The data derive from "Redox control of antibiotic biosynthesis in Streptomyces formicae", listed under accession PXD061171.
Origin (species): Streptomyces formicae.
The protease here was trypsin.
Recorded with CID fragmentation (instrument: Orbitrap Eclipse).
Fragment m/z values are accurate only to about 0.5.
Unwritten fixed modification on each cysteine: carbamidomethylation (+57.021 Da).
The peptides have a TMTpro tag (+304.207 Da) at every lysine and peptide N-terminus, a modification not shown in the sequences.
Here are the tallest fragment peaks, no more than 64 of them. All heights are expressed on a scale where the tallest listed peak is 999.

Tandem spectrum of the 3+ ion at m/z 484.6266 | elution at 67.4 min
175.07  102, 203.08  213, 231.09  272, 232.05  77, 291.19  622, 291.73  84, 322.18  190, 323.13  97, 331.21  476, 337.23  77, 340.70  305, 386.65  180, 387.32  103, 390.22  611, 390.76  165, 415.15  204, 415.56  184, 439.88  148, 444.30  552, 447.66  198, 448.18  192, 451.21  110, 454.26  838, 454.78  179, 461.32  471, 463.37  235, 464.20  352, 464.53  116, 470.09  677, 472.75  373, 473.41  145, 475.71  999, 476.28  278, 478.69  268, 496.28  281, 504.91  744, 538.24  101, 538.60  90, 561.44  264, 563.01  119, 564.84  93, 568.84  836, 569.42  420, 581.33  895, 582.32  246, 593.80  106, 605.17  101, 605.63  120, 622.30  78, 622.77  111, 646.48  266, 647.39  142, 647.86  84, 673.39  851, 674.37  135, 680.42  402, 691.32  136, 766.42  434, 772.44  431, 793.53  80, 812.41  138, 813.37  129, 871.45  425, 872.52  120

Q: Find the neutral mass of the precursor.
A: 1450.858 Da, the result of (m/z minus 1.00728) times 3.

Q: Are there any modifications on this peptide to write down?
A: No, nothing to report.

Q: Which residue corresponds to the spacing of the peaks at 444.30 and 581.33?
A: Gap: 137.03 | Match: histidine (H) | Residue mass: 137.06

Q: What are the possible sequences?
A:
1. GVPDVVHLGVR: 99%

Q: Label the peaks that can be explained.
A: 175.07 -> y1, 331.21 -> y3, 444.30 -> y4, 581.33 -> y5, 291.19 -> y5^2, 680.42 -> y6, 340.70 -> y6^2, 390.22 -> y7^2, 461.32 -> b2, 673.39 -> b4, 337.23 -> b4^2, 772.44 -> b5, 386.65 -> b5^2, 871.45 -> b6, 504.91 -> b7^2, 561.44 -> b8^2, 478.69 -> parent-18^3, 582.32 -> y5 iso1, 674.37 -> b4 iso1, 872.52 -> b6 iso1

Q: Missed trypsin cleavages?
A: Zero missed sites.

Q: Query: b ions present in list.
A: b2, b4, b5, b6, b7 and b8.

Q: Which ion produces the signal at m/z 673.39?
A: At m/z 673.39 the ion is b4, which denotes the first 4 residues (GVPD), charge 1+.